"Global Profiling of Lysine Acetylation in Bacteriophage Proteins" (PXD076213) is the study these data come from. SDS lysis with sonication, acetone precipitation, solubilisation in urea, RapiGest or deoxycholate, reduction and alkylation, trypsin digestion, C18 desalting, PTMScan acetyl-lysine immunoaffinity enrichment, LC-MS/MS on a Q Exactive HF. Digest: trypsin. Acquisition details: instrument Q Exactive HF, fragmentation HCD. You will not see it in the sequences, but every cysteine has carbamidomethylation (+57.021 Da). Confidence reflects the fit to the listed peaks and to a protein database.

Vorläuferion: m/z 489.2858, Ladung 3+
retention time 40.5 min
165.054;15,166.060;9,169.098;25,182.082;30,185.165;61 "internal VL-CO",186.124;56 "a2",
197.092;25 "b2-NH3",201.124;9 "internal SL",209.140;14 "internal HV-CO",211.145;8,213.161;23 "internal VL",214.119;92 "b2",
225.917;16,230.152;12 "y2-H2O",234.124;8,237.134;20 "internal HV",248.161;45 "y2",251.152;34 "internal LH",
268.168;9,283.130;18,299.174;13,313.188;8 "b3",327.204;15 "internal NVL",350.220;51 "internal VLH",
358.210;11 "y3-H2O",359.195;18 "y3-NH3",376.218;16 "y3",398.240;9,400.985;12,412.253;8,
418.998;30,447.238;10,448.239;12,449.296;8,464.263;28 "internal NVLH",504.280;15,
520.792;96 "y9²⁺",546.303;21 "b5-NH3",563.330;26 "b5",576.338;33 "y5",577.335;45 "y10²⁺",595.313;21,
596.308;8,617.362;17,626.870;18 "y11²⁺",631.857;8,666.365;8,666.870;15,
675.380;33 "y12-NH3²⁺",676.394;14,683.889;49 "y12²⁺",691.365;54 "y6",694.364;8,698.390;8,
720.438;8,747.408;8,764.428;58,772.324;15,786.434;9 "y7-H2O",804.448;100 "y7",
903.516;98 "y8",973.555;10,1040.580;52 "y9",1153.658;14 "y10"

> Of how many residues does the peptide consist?
13 residues.

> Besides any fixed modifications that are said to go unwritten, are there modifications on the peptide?
Modifications to report: none.

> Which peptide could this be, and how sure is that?
VNVLHVLDSLQTK
Confidence: near certain, 99%

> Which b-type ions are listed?
b2, b3 and b5.